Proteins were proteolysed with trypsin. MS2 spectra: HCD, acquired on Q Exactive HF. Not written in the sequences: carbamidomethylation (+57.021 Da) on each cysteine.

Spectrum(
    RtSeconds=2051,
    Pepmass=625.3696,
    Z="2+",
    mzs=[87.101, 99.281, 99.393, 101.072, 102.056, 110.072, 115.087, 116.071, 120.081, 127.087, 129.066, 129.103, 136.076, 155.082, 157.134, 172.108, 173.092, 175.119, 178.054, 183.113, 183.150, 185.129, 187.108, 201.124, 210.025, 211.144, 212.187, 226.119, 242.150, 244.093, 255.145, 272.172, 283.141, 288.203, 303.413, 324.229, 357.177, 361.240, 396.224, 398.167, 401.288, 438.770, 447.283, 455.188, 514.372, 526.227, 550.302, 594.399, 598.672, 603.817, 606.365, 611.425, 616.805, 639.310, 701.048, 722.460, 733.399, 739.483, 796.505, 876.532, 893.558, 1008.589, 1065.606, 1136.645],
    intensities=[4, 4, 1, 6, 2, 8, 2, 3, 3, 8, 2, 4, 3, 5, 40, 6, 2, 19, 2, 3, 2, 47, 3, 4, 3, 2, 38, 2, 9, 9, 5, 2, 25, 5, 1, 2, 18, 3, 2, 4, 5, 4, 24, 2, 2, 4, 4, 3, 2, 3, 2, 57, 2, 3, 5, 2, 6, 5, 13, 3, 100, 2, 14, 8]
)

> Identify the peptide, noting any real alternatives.
1. IAGDPGQPILLR (confident)

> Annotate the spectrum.
y1 at 175.119 | y2 at 288.203 | y3 at 401.288 | y4 at 514.372 | y5 at 611.425 | y6 at 739.483 | y7 at 796.505 | y8 at 893.558 | y8²⁺ at 447.283 | y9 at 1008.589 | y10 at 1065.606 | y11 at 1136.645 | b2 at 185.129 | b3 at 242.150 | b4 at 357.177 | b7 at 639.310 | y5-NH3 at 594.399 | y6-NH3 at 722.460 | y8-NH3 at 876.532 | y8-NH3²⁺ at 438.770 | a2 at 157.134 | internal PG-CO at 127.087 | internal AG at 129.066 | internal PG at 155.082 | internal PI-CO at 183.150 | internal PI at 211.144 | internal QP at 226.119 | internal AGD at 244.093 | internal PGQ at 283.141 | internal PIL at 324.229 | internal GQPI at 396.224 | internal DPGQ at 398.167 | internal PGQPIL at 606.365 | immonium Q at 101.072